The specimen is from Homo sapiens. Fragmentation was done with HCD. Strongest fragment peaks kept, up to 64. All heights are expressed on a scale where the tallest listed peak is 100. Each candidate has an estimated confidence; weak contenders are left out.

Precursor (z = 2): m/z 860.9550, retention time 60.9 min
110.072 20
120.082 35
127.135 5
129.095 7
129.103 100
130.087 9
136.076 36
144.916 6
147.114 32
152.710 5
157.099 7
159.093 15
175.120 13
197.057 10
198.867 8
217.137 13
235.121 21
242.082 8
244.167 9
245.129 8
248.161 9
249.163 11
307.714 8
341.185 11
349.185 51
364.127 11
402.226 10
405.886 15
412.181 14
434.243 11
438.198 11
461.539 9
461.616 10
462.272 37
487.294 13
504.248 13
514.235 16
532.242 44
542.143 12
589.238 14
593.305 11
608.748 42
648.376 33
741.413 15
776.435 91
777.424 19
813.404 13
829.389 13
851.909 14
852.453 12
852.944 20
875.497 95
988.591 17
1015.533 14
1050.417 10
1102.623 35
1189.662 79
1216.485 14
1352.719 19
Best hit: [-17.0265]-QEKYSNLVQSVLSSR
Certainty: 0.99
Chemical formula: C74H121N21O26
Mass error: +9.5 ppm
Bonds covered: 10 of 14
Precursor neutral mass: 1719.895 Da
Residues the ladder does not order: Q1-K3, S10-V11
Marked peaks:
m/z 136.08: Imm-Y
m/z 175.12: y1
m/z 245.13: y2-17
m/z 341.19: a3
m/z 349.19: y3
m/z 462.27: y4
m/z 504.25: a4
m/z 514.24: b4-18
m/z 532.24: b4
m/z 648.38: y6
m/z 776.44: y7
m/z 829.39: b7-17
m/z 852.45: precursor-17^2
m/z 875.50: y8
m/z 988.59: y9
m/z 1102.62: y10
m/z 1189.66: y11
m/z 1352.72: y12